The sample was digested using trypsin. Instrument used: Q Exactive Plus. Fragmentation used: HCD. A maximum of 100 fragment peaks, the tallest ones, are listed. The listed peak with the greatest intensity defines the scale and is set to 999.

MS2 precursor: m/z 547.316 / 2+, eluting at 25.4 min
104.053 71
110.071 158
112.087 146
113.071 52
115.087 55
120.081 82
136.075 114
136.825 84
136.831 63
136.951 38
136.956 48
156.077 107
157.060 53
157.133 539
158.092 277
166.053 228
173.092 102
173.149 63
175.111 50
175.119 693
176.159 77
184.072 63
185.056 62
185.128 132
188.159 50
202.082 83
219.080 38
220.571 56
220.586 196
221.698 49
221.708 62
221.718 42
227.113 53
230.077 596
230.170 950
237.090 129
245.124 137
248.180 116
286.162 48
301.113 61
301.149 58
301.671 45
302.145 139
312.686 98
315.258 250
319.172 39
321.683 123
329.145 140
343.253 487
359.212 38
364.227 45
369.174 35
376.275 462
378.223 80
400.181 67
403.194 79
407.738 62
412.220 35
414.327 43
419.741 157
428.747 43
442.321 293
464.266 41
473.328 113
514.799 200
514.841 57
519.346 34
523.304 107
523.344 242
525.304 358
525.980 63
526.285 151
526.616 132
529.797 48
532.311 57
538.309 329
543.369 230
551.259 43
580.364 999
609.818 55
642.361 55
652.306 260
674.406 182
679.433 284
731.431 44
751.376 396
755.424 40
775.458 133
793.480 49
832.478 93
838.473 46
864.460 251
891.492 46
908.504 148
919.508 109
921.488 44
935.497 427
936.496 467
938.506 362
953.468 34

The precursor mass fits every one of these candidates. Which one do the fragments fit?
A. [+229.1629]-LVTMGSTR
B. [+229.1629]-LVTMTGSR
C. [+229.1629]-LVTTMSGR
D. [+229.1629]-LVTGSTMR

B.

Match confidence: 0.99
Ion assignments:
mz,ion
104.053,Imm-M
112.087,Imm-R-NH3
158.092,y1-NH3
175.119,y1
230.170,intact tag
245.124,y2-NH3
302.145,y3-NH3
315.258,a1
319.172,y3
343.253,b1
403.194,y4-NH3
414.327,a2
442.321,b2
538.309,parent-H2O++
543.369,b3
551.259,y5
652.306,y6
674.406,b4
751.376,y7
775.458,b5
832.478,b6
919.508,b7